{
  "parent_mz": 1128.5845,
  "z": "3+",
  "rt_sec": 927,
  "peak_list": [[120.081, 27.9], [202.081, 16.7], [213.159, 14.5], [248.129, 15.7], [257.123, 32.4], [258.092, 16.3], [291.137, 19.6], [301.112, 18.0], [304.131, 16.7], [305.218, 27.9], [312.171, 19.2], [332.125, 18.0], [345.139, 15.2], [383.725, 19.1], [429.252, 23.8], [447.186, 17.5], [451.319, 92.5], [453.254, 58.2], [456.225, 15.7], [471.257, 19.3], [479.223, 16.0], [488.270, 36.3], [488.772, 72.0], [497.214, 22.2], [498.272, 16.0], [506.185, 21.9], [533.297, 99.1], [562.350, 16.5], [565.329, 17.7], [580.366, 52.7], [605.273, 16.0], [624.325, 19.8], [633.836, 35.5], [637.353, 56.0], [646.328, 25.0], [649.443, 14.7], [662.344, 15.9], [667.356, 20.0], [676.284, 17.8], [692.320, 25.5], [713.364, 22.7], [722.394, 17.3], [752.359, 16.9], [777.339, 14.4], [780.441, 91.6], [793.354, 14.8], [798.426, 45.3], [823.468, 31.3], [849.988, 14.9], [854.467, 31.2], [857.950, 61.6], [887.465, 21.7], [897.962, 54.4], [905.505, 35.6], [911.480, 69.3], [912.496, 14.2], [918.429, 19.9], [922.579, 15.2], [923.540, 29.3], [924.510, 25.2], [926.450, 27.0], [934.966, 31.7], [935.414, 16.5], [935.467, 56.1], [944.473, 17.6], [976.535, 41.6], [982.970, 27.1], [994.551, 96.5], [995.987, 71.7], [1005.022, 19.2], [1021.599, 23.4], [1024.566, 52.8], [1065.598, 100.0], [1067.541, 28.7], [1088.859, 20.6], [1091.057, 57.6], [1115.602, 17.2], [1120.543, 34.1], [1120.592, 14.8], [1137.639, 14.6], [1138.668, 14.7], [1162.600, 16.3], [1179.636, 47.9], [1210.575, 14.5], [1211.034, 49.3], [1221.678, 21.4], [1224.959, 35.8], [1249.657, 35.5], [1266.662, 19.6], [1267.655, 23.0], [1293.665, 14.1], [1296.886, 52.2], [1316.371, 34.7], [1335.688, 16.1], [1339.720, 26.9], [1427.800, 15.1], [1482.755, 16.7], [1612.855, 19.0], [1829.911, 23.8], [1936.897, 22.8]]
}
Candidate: [TMTpro]-PYGTVTAANSSFLTDGASAMLIMAEEK[TMTpro] [high]
Mods: a TMTpro tag on the N-terminus and a TMTpro tag on K27; Formula: C136[13C]14H241N31[15N]4O48S2; Error: +0.9 ppm; Explained intensity: 32%; Neutral mass: 3382.732 Da; Order not fixed by the main ion series: P1-Y2, G3-A7, S11-D15, G16-S18, A19-M20, A24-E25
Matched peaks: 451.32 [y1] | 580.37 [y2] | 780.44 [y4] | 911.48 [y5] | 1024.57 [y6] | 1137.64 [y7] | 1339.72 [y9] | 565.33 [b2] | 994.55 [b7] | 1065.60 [b8] | 1179.64 [b9] | 1266.66 [b10] | 1829.91 [b15] | 562.35 [y2-18] | 905.51 [b6-18] | 976.54 [b7-18] | 1162.60 [b9-17] | 1335.69 [b11-18] | 1482.76 [b12-18] | 257.12 [int(AAN)] | 332.13 [int(MAE)] | 345.14 [int(TDGA)] | 429.25 [int(AMLI)] | 120.08 [imm. F] | 1267.66 [b10 isotope]

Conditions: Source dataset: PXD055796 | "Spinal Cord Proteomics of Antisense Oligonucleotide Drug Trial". Derived from Homo sapiens. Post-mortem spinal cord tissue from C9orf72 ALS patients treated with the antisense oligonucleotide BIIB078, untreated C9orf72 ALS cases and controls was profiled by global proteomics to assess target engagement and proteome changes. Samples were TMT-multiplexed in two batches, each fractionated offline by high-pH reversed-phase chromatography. The sample: run type: fraction series; material: spinal cord tissue; extract: high-pH reversed-phase peptide fraction; fraction: 05. Enzymatic digestion was performed using trypsin. These are HCD spectra acquired on Orbitrap Astral.